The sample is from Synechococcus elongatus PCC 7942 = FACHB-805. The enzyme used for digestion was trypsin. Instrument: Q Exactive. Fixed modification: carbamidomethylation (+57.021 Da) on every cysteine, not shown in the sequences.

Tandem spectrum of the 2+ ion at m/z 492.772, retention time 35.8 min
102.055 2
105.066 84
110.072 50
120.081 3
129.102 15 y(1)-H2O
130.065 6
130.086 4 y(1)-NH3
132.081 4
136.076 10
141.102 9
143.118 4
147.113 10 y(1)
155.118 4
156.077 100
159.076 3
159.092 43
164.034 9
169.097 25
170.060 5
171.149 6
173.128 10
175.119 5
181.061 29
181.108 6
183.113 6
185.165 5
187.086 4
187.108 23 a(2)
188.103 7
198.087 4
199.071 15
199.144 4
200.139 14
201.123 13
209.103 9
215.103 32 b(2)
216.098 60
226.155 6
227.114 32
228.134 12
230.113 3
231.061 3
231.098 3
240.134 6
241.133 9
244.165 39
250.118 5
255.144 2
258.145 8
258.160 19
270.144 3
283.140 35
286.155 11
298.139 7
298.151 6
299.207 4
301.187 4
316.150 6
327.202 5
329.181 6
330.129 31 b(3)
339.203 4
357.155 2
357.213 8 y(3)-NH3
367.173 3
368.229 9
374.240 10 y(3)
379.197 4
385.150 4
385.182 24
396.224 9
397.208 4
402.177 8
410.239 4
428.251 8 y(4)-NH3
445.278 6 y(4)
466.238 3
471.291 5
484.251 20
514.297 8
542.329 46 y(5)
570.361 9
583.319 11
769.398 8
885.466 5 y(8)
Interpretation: VDDIPANLK (confidence 99%)
Mods: none; Calculated monoisotopic mass: 983.5288 Da; Matched intensity: 17%; Precursor neutral mass: 983.529 Da; Order taken from the database: N7-L8